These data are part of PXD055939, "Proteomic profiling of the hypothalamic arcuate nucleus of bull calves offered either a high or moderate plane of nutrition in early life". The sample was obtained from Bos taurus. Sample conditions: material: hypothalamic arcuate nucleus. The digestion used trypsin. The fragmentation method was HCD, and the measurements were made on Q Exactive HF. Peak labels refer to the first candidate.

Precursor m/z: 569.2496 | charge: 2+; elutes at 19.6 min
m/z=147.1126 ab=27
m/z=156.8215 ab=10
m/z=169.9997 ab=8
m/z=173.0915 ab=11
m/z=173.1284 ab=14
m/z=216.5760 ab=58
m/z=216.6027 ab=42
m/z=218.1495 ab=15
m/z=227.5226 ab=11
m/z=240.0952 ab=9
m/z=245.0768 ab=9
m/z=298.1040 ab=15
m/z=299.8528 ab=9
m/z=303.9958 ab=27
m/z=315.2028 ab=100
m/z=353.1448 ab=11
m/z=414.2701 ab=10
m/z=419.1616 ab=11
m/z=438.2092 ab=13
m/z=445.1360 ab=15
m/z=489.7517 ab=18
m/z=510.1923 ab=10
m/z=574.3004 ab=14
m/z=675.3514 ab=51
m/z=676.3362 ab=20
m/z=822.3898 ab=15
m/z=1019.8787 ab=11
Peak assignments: 147.1126 (y_1), 218.1495 (y_2), 315.2028 (y_3), 414.2701 (y_4), 574.3004 (y_5), 675.3514 (y_6), 822.3898 (y_7), 245.0768 (b_2), 438.2092 (y_8-H2O++), 298.1040 (b_3-H2O), 445.1360 (b_4-H2O)
Rank 1: EDAM[+15.9949]TC[+57.0215]VPAK (0.99)
Modified residues: oxidation on M4 and carbamidomethylation on C6
Elemental formula: C45H76N12O18S2
Monoisotopic mass: 1136.4842 Da
Precursor mass error: +0.4 ppm
Matched intensity: 51%
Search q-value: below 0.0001
From protein: DIAPH1 protein (A0ABI0P1R2)
Location: 135-144
Organism: Bos taurus
Order taken from the database: E1-D2